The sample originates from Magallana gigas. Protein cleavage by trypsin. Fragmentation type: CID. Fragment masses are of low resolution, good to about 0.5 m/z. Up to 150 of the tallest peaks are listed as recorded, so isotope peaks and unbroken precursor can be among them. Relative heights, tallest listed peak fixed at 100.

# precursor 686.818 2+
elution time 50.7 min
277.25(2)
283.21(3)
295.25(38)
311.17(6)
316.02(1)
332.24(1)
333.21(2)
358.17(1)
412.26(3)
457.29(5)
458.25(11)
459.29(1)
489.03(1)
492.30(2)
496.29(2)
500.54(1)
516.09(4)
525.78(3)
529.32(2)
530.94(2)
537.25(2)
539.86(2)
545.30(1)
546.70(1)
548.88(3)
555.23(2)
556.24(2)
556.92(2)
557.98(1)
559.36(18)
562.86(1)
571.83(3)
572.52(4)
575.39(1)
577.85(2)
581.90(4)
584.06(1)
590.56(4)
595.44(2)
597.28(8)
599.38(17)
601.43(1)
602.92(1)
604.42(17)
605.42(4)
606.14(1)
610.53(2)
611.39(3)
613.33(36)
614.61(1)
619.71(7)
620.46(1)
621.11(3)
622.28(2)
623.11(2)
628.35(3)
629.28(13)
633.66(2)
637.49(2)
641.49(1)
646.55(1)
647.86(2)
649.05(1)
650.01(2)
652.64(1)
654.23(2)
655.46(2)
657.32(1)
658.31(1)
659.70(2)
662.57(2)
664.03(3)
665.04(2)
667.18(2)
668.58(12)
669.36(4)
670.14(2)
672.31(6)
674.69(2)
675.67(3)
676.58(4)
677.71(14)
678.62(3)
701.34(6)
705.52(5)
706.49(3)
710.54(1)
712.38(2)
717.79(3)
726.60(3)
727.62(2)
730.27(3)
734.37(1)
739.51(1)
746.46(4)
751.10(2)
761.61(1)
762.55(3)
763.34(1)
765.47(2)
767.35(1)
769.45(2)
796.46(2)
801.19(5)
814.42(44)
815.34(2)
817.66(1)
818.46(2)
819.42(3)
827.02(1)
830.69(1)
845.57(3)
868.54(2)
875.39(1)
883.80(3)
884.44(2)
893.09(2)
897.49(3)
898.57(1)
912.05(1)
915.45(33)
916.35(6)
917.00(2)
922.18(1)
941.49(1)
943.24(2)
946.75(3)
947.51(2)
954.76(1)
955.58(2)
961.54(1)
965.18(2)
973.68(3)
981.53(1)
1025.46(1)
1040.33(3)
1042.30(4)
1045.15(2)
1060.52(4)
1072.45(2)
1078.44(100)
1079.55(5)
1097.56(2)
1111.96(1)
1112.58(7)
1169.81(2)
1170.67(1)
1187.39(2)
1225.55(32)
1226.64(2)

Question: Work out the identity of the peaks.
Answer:
mz,ion
295.25,y2+
311.17,b4-NH3+
457.29,b5+
458.25,y3+
459.29,y3+ 13C
555.23,b6-NH3+
559.36,y4+
604.42,b11-H2O++
613.33,b11++
672.31,y5+
677.71,prec-H2O++
701.34,b7+
814.42,b8+
815.34,b8+ 13C
897.49,b9-H2O+
898.57,b9-H2O+ 13C
915.45,b9+
1060.52,b10-H2O+
1078.44,b10+
1079.55,b10+ 13C
1225.55,b11+
1226.64,b11+ 13C

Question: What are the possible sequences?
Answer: GKAAEDEITYFE 99%

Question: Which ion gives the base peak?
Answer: The ion b10+ gives the peak at m/z 1078.44; it corresponds to the first 10 residues (GKAAEDEITY), charge 1+.

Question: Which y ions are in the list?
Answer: y2, y3, y4 and y5.

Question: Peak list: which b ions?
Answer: b5, b7, b8, b9, b10 and b11.

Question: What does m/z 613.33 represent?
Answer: The signal at m/z 613.33 corresponds to b11++, namely the first 11 residues (GKAAEDEITYF), charge 2+.